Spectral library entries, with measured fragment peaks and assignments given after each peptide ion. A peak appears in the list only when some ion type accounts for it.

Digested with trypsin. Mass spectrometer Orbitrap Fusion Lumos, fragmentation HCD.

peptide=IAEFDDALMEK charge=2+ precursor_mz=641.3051
102.055 14 imm E
120.081 63 imm F
129.103 52 y1-H2O
147.113 25 y1
157.134 100 a2
173.093 27 internal AE-CO
185.129 83 b2
201.088 31 internal AE
276.156 13 y2
314.172 24 b3
407.197 23 y3
591.318 14 y5
706.347 16 y6
821.372 30 y7
968.441 36 y8
1097.483 41 y9
1168.521 25 y10
Probability: 0.99

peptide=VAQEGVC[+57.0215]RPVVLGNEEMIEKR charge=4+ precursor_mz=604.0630
143.119 100 a2
171.114 69 b2
175.120 23 y1
200.104 33 internal AQ
258.110 22 internal QE
299.173 29 b3
303.215 35 y2
432.259 22 y3
524.761 16 y8(2+)
545.343 31 y4
553.273 36 y9(2+)
609.814 33 y10(2+)
610.653 32 y15(3+)
659.350 18 y11(2+)
662.684 72 y17(3+)
676.384 45 y5
705.698 69 y18(3+)
748.385 52 y19(3+)
772.063 55 y20(3+)
805.427 46 y6
915.474 19 y15(2+)
934.469 18 y7
993.521 35 y17(2+)
1058.042 30 y18(2+)
1105.535 48 y9
1218.620 15 y10
Probability: 0.99